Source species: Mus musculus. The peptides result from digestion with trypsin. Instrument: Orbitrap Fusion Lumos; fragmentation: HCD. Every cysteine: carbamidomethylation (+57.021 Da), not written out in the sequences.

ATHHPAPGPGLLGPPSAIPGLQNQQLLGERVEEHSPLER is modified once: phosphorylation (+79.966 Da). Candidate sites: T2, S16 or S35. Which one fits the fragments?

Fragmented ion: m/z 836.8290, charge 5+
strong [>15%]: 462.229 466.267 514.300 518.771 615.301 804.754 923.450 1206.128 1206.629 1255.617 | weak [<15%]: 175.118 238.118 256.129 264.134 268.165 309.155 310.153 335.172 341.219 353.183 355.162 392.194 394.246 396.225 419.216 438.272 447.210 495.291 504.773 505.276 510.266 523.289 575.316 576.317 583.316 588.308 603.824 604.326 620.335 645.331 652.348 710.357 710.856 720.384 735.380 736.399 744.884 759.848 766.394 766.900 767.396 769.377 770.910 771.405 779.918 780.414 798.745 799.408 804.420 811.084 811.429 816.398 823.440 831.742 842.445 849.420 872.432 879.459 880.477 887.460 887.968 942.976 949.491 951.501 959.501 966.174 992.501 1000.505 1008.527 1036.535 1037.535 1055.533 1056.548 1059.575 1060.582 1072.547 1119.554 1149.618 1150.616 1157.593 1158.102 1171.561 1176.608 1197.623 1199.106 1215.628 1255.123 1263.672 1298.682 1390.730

It sits on S35: ATHHPAPGPGLLGPPSAIPGLQNQQLLGERVEEHS[+79.9663]PLER. For b17²⁺ at 779.918, y14²⁺ at 872.432 and y21²⁺ at 1255.123, S35 gives a match and placement on S16 gives none. S35 fits b10²⁺ at 462.229, b11²⁺ at 518.771 and b10 at 923.450; the alternative, T2, fails to.

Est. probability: 99%
Marked peaks: y1 at 175.118; internal-PSA-H2O at 238.118; internal-PSA at 256.129; internal-PGL at 268.165; internal-PGPG at 309.155; b3 at 310.153; internal-GLLG at 341.219; internal-PPSA at 353.183; internal-PGLQ at 396.225; a4 at 419.216; internal-PGLLG at 438.272; b4 at 447.210; b10²⁺ at 462.229; internal-PPSAI at 466.267; internal-PGLQN at 510.266; y4 at 514.300; b11²⁺ at 518.771; internal-PSAIPG at 523.289; b12²⁺ at 575.316; y5-H3PO4 at 583.316; b13²⁺ at 603.824; b13²⁺ 13C at 604.326; b6 at 615.301; b14²⁺ at 652.348; y12-H3PO4²⁺ at 710.357; y12-H3PO4²⁺ 13C at 710.856; y6-H3PO4 at 720.384; y13-H3PO4²⁺ at 766.900; y13-H3PO4²⁺ 13C at 767.396; b8 at 769.377; b17-H2O²⁺ at 770.910; b17²⁺ at 779.918; b17²⁺ 13C at 780.414; y14-H3PO4²⁺ at 823.440; y7-H3PO4 at 849.420; y14²⁺ at 872.432; y15-H3PO4²⁺ at 887.460; y15-H3PO4²⁺ 13C at 887.968; b10 at 923.450; y16-H3PO4²⁺ at 951.501; y17-H3PO4²⁺ at 1008.527; b11 at 1036.535; b11 13C at 1037.535; y18-H3PO4²⁺ at 1072.547; b12 at 1149.618; b12 13C at 1150.616; y20-H3PO4²⁺ at 1157.593; y20-H3PO4²⁺ 13C at 1158.102; y21-H3PO4²⁺ at 1206.128; b13 at 1206.629; y21²⁺ at 1255.123